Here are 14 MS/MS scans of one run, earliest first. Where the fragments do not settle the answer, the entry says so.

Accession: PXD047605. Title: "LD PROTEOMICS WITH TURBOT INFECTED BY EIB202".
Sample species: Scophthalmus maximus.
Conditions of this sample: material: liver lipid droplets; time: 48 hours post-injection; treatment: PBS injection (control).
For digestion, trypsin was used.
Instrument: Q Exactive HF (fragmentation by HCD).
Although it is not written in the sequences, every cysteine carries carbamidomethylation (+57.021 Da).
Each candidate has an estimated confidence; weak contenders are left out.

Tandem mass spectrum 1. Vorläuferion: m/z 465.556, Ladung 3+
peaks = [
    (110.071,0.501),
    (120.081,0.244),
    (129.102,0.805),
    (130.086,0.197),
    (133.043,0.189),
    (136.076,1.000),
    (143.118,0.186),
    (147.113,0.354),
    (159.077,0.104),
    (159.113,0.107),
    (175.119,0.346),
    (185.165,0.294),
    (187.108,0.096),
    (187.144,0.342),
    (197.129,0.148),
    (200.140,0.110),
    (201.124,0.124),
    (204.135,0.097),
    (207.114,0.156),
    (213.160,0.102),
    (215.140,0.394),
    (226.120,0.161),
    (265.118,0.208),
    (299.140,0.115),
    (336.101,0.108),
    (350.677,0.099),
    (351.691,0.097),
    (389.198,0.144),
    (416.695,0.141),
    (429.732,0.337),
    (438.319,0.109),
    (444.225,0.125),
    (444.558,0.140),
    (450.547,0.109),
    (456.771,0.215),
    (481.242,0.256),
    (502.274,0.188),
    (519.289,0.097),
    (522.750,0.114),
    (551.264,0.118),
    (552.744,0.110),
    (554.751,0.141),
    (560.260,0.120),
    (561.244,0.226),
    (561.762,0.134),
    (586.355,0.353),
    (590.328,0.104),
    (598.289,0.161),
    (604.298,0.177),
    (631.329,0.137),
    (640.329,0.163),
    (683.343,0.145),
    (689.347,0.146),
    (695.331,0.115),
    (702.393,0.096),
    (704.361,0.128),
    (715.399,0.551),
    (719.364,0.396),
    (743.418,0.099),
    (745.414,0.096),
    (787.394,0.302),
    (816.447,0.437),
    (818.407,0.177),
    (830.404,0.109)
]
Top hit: NGVCPSHYSVGSK at M+3, 0.60
Peak identities:
136.08 imm. Y
129.10 y1-H2O+
110.07 imm. H
147.11 y1+
481.24 y9++
130.09 y1-NH3+
133.04 imm. C(cam)
640.33 y6+
389.20 y7++
552.74 y10-NH3++
187.11 y4-NH3++

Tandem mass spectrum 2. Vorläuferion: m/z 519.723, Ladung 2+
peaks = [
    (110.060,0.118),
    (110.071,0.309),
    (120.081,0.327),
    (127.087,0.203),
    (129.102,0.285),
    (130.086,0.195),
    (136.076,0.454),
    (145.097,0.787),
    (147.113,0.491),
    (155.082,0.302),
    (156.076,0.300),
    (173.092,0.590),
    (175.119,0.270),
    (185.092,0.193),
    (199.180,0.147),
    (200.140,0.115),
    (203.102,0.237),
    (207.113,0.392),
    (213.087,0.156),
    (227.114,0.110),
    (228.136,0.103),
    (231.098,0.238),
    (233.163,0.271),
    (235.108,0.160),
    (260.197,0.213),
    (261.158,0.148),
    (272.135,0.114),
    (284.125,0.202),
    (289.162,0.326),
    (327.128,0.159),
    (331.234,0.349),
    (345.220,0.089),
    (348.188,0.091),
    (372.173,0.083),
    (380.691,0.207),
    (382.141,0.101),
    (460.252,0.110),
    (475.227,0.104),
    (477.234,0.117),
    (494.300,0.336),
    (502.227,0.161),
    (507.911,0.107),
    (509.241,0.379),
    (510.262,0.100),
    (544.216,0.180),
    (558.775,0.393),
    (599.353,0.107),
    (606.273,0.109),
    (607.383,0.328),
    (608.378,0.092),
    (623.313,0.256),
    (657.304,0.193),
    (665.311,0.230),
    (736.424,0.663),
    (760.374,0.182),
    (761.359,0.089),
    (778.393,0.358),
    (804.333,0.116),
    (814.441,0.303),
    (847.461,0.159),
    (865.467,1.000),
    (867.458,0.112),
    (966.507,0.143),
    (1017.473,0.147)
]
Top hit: AYM[+15.9949]LADMAH, 0.70
Peak identities:
136.08 imm. Y
207.11 a2+
110.07 imm. H
156.08 y1+
657.30 y6+
544.22 y5+
235.11 b2+
804.33 y7+
227.11 y2+
382.14 b3+

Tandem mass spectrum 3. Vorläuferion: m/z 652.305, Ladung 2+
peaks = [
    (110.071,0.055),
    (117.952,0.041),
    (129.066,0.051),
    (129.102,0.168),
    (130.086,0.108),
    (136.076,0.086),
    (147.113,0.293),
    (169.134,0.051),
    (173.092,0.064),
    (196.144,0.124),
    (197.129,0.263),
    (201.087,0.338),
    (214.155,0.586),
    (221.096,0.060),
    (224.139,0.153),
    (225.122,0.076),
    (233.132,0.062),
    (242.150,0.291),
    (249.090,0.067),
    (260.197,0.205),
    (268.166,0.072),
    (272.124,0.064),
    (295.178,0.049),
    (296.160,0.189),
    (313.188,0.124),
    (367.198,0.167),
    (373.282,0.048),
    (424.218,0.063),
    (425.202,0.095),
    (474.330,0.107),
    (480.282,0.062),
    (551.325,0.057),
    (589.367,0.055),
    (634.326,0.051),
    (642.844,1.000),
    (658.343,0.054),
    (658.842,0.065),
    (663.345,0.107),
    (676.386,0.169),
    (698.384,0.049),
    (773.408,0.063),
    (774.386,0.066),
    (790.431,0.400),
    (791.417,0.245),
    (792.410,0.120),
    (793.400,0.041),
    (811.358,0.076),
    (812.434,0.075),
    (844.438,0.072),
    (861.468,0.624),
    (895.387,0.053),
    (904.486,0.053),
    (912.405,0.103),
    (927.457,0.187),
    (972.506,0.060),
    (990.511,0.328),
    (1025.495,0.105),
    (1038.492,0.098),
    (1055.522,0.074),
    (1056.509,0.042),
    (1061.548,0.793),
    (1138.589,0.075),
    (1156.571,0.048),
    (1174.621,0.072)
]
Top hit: M[+15.9949]TQN[+0.9840]NFAIGYK, 0.85
Mods: oxidation on M1 and deamidation on N4; Cleavages seen: 9 of 10; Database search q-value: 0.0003
Peak identities:
147.11 y1+
927.46 y8+
129.10 y1-H2O+
367.20 y3+
130.09 y1-NH3+
1038.49 y9-NH3+
136.08 imm. Y
812.43 y7+
1055.52 y9+
249.09 b2+
480.28 y4+
221.10 a2+
551.33 y5+
698.38 y6+
1156.57 y10+

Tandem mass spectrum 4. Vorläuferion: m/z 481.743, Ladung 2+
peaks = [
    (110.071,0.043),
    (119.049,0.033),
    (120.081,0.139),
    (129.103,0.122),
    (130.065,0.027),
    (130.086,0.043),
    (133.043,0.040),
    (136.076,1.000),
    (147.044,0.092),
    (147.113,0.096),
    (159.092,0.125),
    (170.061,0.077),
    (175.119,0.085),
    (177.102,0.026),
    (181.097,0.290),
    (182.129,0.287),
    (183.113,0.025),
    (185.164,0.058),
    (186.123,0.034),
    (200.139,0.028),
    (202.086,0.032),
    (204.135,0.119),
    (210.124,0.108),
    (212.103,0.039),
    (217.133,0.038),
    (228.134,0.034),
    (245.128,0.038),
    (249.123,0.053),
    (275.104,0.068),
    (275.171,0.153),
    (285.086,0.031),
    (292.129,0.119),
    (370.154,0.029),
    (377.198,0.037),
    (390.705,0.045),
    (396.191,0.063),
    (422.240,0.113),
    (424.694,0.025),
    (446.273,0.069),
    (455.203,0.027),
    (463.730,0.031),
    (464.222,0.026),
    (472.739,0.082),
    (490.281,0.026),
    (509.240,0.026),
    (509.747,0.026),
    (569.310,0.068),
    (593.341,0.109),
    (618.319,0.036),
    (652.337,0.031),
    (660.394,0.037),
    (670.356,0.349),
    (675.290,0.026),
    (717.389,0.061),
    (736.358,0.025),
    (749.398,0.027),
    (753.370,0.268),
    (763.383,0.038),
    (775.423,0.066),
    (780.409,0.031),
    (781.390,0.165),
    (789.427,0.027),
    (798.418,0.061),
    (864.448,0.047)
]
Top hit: YQTFFAGK at M+1, 0.99
Mods: none; Cleavages seen: 7 of 7; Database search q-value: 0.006
Peak identities:
136.08 imm. Y
670.36 y6+
781.39 y7-NH3+
275.17 y3+
120.08 imm. F
129.10 y1-H2O+
204.14 y2+
292.13 b2+
422.24 y4+
147.11 y1+
275.10 b2-NH3+
569.31 y5+
396.19 internal-TFF
798.42 y7+
249.12 internal-TF
390.71 y7-H2O++
130.09 y1-NH3+
186.12 y2-H2O+
780.41 y7-H2O+

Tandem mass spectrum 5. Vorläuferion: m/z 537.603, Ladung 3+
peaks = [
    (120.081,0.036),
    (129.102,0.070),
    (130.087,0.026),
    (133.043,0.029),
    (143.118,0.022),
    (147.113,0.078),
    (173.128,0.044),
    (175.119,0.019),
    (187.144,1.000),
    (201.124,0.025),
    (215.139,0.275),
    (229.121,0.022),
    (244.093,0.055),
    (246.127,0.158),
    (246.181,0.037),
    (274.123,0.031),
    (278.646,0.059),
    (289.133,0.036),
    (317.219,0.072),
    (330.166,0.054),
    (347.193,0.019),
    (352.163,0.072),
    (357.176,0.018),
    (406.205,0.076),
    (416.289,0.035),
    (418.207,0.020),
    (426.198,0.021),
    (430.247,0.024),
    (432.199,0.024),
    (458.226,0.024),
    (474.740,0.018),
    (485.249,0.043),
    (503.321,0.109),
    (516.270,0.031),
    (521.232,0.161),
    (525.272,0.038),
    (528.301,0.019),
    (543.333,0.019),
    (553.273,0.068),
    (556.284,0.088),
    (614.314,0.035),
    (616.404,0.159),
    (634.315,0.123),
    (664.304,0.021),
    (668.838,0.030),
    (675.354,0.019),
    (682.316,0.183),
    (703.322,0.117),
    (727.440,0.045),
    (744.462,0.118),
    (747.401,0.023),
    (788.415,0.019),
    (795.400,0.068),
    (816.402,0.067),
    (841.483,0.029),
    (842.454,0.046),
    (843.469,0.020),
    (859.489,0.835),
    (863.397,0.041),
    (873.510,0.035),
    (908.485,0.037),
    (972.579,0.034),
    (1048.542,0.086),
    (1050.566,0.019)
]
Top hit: CICKPGFLLDSSGR at M+1, 0.95
Mods: only the fixed ones; Cleavages seen: 7 of 13; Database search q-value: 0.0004
Peak identities:
521.23 y5+
246.13 a2+
634.32 y6+
1048.54 y10+
406.21 y4+
863.40 b7+
120.08 imm. F
274.12 b2+
668.84 y12++
133.04 a1+
432.20 b7++
747.40 y7+
175.12 y1+

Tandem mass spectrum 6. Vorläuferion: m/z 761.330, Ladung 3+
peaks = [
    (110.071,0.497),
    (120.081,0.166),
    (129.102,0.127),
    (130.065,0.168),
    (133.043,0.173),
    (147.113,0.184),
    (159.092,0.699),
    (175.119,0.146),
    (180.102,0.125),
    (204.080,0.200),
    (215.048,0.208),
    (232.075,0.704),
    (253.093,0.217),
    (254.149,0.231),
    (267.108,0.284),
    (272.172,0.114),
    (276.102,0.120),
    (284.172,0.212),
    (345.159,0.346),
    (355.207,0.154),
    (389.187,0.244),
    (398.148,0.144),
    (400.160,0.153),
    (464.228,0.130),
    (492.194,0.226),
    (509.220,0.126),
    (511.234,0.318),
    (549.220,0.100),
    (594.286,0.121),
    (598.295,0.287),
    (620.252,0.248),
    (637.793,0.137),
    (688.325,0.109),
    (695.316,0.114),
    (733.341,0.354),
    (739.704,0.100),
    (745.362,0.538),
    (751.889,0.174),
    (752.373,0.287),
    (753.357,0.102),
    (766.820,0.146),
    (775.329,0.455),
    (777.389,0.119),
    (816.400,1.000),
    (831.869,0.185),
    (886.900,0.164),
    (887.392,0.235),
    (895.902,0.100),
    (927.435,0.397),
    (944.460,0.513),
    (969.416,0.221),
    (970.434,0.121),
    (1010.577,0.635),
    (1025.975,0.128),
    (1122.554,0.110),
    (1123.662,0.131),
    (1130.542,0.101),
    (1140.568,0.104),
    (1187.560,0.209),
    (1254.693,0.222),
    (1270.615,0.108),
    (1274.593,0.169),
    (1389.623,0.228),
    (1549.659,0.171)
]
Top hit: ACLM[+15.9949]QICN[+0.9840]SGWQAFNEAHK, 0.99
Mods: oxidation on M4 and deamidation on N8; Cleavages seen: 16 of 18; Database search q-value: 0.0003
Peak identities:
816.40 y7+
232.08 b2+
159.09 imm. W
745.36 y6+
944.46 y8+
110.07 imm. H
775.33 y13++
927.44 y8-NH3+
733.34 b6+
345.16 b3+
598.30 y5+
620.25 b5+
389.19 internal-LM[+15.9949]Q
887.39 y15-NH3++
1389.62 y12+
492.19 b4+
969.42 y16++
284.17 y2+
1187.56 y10+
204.08 a2+
831.87 y14++
147.11 y1+
133.04 imm. C(cam)
1549.66 y13+
1274.59 y11+
120.08 imm. F
886.90 y15-H2O++
355.21 y3+
766.82 y13-NH3++
637.79 y11++
129.10 y1-H2O+
594.29 y10++
276.10 internal-M[+15.9949]Q
695.32 y12++
1130.54 y9+
549.22 internal-CLM[+15.9949]Q
895.90 y15++

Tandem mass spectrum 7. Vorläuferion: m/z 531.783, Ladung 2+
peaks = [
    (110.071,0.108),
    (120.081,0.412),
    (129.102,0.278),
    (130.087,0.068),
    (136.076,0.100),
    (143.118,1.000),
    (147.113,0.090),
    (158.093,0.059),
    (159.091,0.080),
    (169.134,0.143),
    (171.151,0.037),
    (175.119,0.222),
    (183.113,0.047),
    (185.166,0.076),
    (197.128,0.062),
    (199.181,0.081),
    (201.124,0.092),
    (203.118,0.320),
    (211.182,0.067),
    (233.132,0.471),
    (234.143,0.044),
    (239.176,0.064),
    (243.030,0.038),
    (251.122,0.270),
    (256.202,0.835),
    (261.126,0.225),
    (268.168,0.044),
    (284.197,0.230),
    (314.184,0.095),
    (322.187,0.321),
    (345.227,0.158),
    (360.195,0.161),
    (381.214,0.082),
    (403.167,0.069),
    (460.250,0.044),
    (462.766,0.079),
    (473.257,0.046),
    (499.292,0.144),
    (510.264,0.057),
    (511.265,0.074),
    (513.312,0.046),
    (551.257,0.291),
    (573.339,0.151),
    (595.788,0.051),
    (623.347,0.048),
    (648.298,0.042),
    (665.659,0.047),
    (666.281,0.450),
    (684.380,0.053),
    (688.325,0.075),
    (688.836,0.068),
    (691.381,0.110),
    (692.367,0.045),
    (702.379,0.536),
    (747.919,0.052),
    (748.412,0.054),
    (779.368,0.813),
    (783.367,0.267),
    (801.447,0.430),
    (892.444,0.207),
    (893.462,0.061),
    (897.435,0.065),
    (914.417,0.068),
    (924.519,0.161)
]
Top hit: M[+15.9949]LVELDLGR at M+1, 0.90
Mods: oxidation on M1; Cleavages seen: 6 of 8; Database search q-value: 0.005
Peak identities:
702.38 y6+
233.13 a2+
801.45 y7+
261.13 b2+
175.12 y1+
360.20 b3+
345.23 y3+
573.34 y5+
197.13 b2-CH4SO+
158.09 y1-NH3+
460.25 y4+

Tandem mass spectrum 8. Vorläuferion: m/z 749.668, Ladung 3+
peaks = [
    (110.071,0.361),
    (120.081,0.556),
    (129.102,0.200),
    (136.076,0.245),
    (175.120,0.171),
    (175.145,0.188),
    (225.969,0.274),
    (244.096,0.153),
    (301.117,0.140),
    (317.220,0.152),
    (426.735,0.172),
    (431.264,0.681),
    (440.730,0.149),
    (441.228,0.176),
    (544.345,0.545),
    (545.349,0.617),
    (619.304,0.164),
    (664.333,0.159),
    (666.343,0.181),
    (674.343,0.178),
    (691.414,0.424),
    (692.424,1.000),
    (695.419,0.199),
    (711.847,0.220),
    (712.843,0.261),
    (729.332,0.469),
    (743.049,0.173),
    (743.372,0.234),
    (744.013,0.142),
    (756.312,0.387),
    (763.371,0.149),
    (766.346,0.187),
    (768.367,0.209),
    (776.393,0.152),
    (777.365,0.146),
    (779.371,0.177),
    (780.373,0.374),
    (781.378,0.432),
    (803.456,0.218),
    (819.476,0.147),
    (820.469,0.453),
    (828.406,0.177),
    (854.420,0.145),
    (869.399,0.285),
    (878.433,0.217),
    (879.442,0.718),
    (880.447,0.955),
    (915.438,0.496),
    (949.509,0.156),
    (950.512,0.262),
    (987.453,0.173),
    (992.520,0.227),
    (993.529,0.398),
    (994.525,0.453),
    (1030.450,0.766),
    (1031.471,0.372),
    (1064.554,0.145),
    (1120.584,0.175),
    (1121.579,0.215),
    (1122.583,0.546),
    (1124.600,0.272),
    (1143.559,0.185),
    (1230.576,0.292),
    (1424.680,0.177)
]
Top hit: GNHDAFNIM[+15.9949]SLDSVNNYYR at M+1, 0.99
Mods: oxidation on M9; Cleavages seen: 9 of 18; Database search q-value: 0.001
Peak identities:
1030.45 y8+
120.08 imm. F
915.44 y7+
729.33 y5+
756.31 b7+
110.07 imm. H
1230.58 y10+
869.40 b8+
136.08 imm. Y
1143.56 y9+
828.41 y6+
175.12 y1+

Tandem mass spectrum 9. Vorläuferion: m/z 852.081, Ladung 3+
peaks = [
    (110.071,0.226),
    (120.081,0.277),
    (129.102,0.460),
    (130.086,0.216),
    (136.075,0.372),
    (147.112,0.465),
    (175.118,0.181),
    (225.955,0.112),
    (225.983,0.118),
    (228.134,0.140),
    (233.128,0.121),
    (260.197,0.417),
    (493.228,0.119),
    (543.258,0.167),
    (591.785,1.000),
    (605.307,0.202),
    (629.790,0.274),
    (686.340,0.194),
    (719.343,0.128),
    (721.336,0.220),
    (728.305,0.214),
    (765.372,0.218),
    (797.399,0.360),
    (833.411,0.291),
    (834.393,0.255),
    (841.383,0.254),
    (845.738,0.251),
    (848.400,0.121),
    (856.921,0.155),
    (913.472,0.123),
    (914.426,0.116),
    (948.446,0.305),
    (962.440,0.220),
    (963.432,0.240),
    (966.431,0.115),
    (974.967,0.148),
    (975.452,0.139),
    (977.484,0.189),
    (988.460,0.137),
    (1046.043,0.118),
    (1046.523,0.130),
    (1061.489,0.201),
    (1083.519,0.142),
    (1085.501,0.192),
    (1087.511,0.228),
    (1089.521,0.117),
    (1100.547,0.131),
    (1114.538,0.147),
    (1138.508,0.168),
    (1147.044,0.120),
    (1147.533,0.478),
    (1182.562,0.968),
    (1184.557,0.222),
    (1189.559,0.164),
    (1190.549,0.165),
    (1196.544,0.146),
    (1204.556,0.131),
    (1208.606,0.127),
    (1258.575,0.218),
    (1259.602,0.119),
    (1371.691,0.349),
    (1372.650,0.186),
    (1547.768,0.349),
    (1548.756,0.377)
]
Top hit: YPDSHQLFVGNLPHDIDESELK at M+1, 0.99
Mods: none; Cleavages seen: 15 of 21; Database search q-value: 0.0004
Peak identities:
591.79 y10++
1182.56 y10+
1147.53 b20++
147.11 y1+
129.10 y1-H2O+
260.20 y2+
1548.76 y14-NH3+
136.08 imm. Y
1547.77 y14-H2O+
1371.69 b12+
948.45 y8+
833.41 y7+
120.08 imm. F
629.79 b11++
841.38 b7+
845.74 prec-H2O+++
1087.51 b9+
110.07 imm. H
1258.58 b11+
130.09 y1-NH3+
728.31 b6+
605.31 y5+
686.34 b12++
1085.50 y9+
977.48 y17++
1138.51 b20-H2O++
543.26 y9++
856.92 y15++
974.97 b17++
228.13 internal-NL
988.46 b8+
913.47 y16++
233.13 a2+
848.40 y15-NH3++
1147.04 y20++
1046.04 y18++
966.43 b17-NH3++

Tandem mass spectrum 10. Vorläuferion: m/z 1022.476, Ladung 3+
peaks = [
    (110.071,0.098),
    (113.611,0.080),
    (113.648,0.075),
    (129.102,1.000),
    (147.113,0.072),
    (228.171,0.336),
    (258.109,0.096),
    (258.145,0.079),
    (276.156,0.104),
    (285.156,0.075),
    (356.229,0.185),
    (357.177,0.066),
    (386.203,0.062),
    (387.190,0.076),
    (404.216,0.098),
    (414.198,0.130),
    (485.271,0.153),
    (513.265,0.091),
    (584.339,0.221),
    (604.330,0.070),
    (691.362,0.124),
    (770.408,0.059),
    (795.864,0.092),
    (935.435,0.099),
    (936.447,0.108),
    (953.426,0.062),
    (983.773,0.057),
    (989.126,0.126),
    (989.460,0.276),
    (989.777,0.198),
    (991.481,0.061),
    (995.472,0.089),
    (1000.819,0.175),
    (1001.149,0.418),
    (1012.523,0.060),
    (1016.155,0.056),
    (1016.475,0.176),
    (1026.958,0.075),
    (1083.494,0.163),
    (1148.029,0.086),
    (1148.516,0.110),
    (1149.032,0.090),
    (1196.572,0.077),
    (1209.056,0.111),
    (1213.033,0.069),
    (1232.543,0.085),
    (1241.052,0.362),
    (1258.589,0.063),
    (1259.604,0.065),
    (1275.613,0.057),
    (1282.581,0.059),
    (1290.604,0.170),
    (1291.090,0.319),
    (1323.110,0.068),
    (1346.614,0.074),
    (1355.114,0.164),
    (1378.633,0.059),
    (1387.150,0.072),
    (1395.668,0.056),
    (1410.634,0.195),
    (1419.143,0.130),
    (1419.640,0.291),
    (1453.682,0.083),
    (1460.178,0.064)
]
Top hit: VKQEVGEELFDEAHEQLM[+15.9949]NMSSLQEK at M+1, 0.90; else VKQEVGEELFDEAHEQLMNM[+15.9949]SSLQEK at M+1, 0.05
Mods: oxidation on M18; Cleavages seen: 18 of 25; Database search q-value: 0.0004
Peak identities, assuming the first:
129.10 y1-H2O+
1001.15 prec-CH4SO+++ isotope
1241.05 y21++
228.17 b2+
1419.64 y24++ isotope
989.46 y25+++ isotope
584.34 b5+
1410.63 y24-NH3++
356.23 b3+
1016.48 prec-NH3+++
1000.82 prec-CH4SO+++
1290.60 y22++
1355.11 y23++
1083.49 y9+
485.27 b4+
414.20 internal-QEVG
1419.14 y24++
989.13 y25+++
691.36 y6+
1209.06 y21-CH4SO++
936.45 y8+
276.16 y2+
110.07 imm. H
404.22 y3+
258.11 internal-QE
795.86 y13++
1148.03 y19++
1232.54 y21-NH3++
1453.68 y12+
258.15 y2-H2O+
1196.57 y10+
387.19 y3-NH3+
1026.96 y17++
1346.61 y23-NH3++
147.11 y1+
604.33 y5+
1323.11 y23-CH4SO++
357.18 internal-QEV
1258.59 y22-CH4SO++
386.20 y3-H2O+
953.43 y16++
991.48 b17++
1012.52 b9+
770.41 b7+
1016.16 prec-H2O+++

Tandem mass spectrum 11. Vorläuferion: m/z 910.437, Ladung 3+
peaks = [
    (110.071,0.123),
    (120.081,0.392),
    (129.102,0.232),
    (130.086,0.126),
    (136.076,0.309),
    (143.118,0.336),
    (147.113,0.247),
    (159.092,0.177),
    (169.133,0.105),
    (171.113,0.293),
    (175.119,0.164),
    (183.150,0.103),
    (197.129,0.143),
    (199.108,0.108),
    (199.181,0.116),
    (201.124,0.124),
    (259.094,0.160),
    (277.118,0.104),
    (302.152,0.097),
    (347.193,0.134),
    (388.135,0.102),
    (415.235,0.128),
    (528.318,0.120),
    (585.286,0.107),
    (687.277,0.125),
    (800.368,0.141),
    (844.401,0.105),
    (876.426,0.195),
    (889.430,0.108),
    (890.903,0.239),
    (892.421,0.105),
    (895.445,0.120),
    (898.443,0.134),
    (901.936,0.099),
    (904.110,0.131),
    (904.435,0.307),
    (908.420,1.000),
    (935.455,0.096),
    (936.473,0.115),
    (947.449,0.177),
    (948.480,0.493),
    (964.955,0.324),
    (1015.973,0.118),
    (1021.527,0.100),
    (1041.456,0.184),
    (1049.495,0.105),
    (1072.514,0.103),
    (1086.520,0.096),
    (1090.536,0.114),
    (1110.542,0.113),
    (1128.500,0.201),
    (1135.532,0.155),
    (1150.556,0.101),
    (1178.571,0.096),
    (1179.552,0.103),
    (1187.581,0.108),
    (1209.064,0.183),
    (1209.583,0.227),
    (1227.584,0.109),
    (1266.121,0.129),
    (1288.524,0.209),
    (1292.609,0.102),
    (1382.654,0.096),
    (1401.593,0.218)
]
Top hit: GIEEEEILPGFILCSPDNVCHSGR at M+1, 0.90
Mods: only the fixed ones; Cleavages seen: 10 of 23; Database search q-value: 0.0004
Peak identities:
908.42 y16++
120.08 imm. F
143.12 a2+
964.96 y17++
904.44 prec-NH3+++
171.11 b2+
1401.59 y12+
1288.52 y11+
1128.50 y10+
1041.46 y9+
175.12 y1+
259.09 internal-EE
800.37 b7+
415.24 internal-LPGF
687.28 b6+
110.07 imm. H
895.45 b8-H2O+
528.32 internal-PGFIL
1049.50 b10-H2O+
388.14 internal-EEE
1150.56 y20++
302.15 y3-NH3+

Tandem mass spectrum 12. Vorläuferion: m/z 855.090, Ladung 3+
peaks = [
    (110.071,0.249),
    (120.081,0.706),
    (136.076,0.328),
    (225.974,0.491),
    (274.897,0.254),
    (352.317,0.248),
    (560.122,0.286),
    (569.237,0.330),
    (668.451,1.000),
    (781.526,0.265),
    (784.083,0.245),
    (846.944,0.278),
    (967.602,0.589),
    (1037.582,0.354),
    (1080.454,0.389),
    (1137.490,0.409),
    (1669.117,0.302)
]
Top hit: MFSHDVSEFGLDGSSGELPLVAIR, 0.60
Peak identities:
668.45 y6+
120.08 imm. F
967.60 y9+
1080.45 b9+
569.24 b10++
110.07 imm. H

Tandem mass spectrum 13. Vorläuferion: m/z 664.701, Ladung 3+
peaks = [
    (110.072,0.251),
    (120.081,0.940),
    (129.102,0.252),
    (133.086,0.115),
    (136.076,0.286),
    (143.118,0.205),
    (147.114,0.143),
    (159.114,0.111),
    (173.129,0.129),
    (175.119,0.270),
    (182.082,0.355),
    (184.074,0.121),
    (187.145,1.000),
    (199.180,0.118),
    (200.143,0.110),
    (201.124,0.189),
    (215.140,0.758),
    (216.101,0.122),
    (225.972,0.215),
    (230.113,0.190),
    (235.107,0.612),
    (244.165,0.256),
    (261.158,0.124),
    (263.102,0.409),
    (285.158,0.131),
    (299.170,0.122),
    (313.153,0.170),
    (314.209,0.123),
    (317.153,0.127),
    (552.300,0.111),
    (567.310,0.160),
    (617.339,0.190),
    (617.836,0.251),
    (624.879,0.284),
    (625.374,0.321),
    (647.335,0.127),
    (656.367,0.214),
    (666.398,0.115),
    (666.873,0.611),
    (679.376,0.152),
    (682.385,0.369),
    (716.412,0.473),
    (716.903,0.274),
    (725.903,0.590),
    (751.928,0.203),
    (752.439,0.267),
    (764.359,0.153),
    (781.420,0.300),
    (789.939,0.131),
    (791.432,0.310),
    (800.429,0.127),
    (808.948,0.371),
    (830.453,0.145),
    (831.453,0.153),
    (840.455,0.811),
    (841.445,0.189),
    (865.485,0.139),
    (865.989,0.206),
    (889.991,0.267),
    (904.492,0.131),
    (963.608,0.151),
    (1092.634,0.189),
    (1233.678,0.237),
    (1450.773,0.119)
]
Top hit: NFLNAVVTDIIHLHTQR at M+1, 0.70; else N[+0.9840]FLNAVVTDIIHLHTQR, 0.30
Peak identities, assuming the first:
120.08 imm. F
666.87 y11++
725.90 b13++
716.41 y12++
808.95 y14++
791.43 y6+
716.90 b13-H2O++
175.12 y1+
110.07 imm. H
617.84 y10++ isotope
1233.68 y10+
865.99 y15++ isotope
751.93 y13++
617.34 y10++
841.45 b8-H2O+
865.49 y15++
285.16 internal-NAV
800.43 y14-NH3++
299.17 internal-LNA

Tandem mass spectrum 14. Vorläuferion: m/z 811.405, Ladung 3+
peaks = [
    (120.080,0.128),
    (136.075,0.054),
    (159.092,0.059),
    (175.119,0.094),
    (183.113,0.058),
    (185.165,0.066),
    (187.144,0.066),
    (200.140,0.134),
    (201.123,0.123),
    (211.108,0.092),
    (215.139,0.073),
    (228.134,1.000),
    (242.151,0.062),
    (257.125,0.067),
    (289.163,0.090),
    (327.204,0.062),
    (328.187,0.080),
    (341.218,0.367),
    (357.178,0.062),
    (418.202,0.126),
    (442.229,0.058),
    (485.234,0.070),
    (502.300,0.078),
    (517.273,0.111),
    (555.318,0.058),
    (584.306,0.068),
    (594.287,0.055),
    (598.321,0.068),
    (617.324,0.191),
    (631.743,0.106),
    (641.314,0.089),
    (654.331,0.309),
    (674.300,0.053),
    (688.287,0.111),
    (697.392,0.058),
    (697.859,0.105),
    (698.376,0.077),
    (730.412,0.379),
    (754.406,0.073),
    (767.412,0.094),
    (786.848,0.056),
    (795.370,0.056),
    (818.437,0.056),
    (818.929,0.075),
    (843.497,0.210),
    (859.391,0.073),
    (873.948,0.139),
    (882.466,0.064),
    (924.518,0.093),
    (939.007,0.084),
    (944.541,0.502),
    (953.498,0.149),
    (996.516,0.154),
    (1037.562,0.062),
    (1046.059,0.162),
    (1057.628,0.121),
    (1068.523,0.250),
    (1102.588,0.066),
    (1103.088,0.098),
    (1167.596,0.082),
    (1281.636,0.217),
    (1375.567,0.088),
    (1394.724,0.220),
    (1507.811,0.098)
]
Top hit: GEN[+0.9840]SQPM[+15.9949]KEEDLITLIDDVLR, 0.70; else GENSQ[+0.9840]PM[+15.9949]KEEDLITLIDDVLR, 0.05
Peak identities, assuming the first:
944.54 y8+
730.41 y6+
843.50 y7+
617.32 y5+
1057.63 y9+
688.29 b12++
631.74 b11++
175.12 y1+
1375.57 b12+
328.19 internal-DVL
502.30 y4+
786.85 b14-NH3++